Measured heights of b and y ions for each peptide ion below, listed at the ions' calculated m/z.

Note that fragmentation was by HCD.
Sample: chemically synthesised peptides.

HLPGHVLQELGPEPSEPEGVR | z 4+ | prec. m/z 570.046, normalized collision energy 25
175.119 2 (y1)
251.150 28 (b2)
252.150 2 (b7+++)
271.645 2 (b5++)
279.156 34 (y5++)
321.180 4 (b6++)
331.209 6 (y3)
377.722 2 (b7++)
394.552 6 (b11+++)
426.903 7 (b12+++)
435.719 95 (y8++)
441.751 8 (b8++)
460.251 2 (y4)
469.917 5 (b13+++)
506.272 34 (b9++)
542.283 2 (b5)
557.304 76 (y5)
562.814 25 (b10++)
591.325 100 (b11++)
639.851 5 (b12++)
641.352 2 (b6)
686.347 12 (y6)
704.373 97 (b13++)
754.436 6 (b7)
773.379 18 (y7)
796.415 2 (b15++)
860.936 8 (b16++)
870.432 57 (y8)
882.494 2 (b8)
999.474 2 (y9)
1011.537 4 (b9)
1124.621 10 (b10)
1181.643 9 (b11)

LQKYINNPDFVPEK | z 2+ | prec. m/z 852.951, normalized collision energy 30
147.113 13 (y1)
242.150 28 (b2)
276.155 4 (y2)
370.245 4 (b3)
373.208 100 (y3)
472.277 5 (y4)
533.308 21 (b4)
619.345 9 (y5)
646.392 9 (b5)
732.380 31 (y12++)
831.425 19 (y7)
874.478 3 (b7)
945.468 9 (y8)
1059.510 21 (y9)
1086.558 3 (b9)
1172.595 25 (y10)
1332.695 20 (b11)
1335.658 26 (y11)
1463.753 16 (y12)

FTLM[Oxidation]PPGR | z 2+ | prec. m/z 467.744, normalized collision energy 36
175.119 8 (y1)
213.627 4 (y4++)
232.140 2 (y2)
249.123 9 (b2)
287.144 3 (y5++)
329.193 9 (y3)
362.207 3 (b3)
426.246 100 (y4)
573.281 19 (y5)
686.365 14 (y6)
787.413 4 (y7)